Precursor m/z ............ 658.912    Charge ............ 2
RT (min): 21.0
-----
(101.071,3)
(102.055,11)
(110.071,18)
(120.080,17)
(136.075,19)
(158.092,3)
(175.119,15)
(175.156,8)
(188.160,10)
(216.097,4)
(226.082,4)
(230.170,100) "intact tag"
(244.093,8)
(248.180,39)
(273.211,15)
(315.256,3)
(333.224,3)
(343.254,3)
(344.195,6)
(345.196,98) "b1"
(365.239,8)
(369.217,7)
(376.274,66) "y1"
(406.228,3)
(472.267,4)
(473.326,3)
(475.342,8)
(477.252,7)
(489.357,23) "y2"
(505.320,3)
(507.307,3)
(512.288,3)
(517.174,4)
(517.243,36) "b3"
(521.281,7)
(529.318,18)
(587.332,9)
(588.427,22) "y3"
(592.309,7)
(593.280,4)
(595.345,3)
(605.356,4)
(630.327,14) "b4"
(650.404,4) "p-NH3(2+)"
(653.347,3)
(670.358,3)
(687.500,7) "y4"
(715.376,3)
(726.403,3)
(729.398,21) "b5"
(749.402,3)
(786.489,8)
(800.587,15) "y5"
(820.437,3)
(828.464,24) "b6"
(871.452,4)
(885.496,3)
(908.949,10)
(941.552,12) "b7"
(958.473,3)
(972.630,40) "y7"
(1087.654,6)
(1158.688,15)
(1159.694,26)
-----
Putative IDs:
1. (+229.16)-N(+0.98)GDLVVIK(+229.16): 0.99
Chemical formula: C54[13C]8H107N11[15N]2O17; Explained intensity: 55%; Bond coverage: 6 of 7; Source protein: Response receiver domain-containing protein (D0Y83_01760, A0A5P6N877); Species: Qipengyuania flava; Measured neutral mass: 1315.809 Da

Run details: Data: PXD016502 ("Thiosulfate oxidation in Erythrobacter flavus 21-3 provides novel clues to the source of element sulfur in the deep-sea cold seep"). The sample was prepared from Qipengyuania flava. Cleaved with trypsin. Tandem mass spectra were obtained on Q Exactive Plus by means of HCD fragmentation.